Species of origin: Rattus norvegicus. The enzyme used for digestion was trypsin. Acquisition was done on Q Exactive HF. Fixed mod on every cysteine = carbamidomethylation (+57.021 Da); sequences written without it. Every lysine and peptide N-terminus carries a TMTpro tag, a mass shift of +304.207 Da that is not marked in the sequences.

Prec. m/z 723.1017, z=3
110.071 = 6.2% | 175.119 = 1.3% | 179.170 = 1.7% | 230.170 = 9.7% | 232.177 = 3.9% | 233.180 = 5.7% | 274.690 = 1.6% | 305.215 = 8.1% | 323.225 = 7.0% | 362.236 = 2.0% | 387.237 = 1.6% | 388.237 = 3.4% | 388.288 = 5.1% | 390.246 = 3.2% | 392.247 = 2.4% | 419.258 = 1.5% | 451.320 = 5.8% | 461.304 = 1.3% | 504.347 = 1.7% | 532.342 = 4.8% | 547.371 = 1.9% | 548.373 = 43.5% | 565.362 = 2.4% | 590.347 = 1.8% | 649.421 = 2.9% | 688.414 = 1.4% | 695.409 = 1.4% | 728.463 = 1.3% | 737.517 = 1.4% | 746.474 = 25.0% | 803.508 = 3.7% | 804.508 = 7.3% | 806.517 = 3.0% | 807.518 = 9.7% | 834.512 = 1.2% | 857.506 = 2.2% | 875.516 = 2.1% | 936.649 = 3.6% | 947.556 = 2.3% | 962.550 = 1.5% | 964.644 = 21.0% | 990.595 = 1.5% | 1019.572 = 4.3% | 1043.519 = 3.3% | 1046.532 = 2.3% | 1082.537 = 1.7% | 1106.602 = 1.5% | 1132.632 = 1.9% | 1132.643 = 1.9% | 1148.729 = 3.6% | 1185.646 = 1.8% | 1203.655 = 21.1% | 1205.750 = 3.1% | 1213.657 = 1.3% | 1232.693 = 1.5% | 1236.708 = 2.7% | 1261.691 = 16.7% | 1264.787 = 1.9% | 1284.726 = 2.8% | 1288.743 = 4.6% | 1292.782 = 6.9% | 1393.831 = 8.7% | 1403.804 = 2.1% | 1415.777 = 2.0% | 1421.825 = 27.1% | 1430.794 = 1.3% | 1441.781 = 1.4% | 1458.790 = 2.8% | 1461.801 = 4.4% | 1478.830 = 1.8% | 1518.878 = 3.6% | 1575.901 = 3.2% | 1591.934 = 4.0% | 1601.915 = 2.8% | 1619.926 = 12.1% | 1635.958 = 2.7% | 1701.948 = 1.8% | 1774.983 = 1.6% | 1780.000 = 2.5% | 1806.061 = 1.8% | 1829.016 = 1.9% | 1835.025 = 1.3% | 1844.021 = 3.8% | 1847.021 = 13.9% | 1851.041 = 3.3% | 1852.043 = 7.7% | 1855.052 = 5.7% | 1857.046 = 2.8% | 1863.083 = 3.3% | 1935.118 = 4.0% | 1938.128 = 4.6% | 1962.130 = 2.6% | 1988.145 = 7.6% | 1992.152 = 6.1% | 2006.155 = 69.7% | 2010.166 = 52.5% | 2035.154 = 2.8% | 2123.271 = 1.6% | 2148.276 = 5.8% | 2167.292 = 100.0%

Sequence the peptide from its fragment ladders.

The precursor ion (m/z 723.1017, charge 3+) has a neutral mass of 2166.283 Da.

y-ion ladder, read starting at the C-terminus, from H2O plus a proton (19.018):
y1 451.320: +432.302 = K(+304.21)
y2 548.373: +97.053 = P
y3 649.421: +101.048 = T
y4 746.474: +97.053 = P
y5 875.516: +129.042 = E
y6 962.550: +87.034 = S
y7 1019.572: +57.022 = G
y8 1106.602: +87.030 = S
y9 1203.655: +97.053 = P
y10 1635.958: +432.303 = K(+304.21)
y12 1806.061: +170.103 = a gap that may be A + V, or G + L/I (this step gives no order)
Last y ion to whole peptide (MH+): 361.23 = G with the terminal +304.21

b ladder (N-terminus first), start = proton (1.007):
b1 362.236: +361.229 = G with the terminal +304.21
b2 419.258: +57.022 = G
b3 532.342: +113.084 = L/I
b4 964.644: +432.302 = K(+304.21)
b6 1148.729: +184.085 = a gap that may be P + S (this step gives no order)
b7 1205.750: +57.021 = G
b8 1292.782: +87.032 = S
b9 1421.825: +129.043 = E
b10 1518.878: +97.053 = P
b11 1619.926: +101.048 = T
Whole peptide (MH+, less water) minus the last b ion: 529.35 = a gap that may be K(+304.21) + P (this step gives no order)

The peptide assignment is GGLKPSGSEPTPK, for which the calculated mass is 2166.283 Da. The mass differences alone cannot distinguish L from I.

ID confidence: high
Ion assignments: 451.320: y1 +K, 548.373: y2 +P, 274.690: y2(2+), 649.421: y3 +T, 746.474: y4 +P, 875.516: y5 +E, 962.550: y6 +S, 1019.572: y7 +G, 1106.602: y8 +S, 1203.655: y9 +P, 1635.958: y10 +K, 1806.061: y12 +GL, 362.236: b1 +G, 419.258: b2 +G, 532.342: b3 +L, 964.644: b4 +K, 1148.729: b6 +PS, 1205.750: b7 +G, 1292.782: b8 +S, 1421.825: b9 +E, 1518.878: b10 +P, 1619.926: b11 +T, 728.463: y4-18, 857.506: y5-18, 1185.646: y9-18, 1403.804: b9-18, 1601.915: b11-18, 504.347: a3, 936.649: a4, 1264.787: a8, 1393.831: a9, 1591.934: a11, 2167.292: precursor, 305.215: intact tag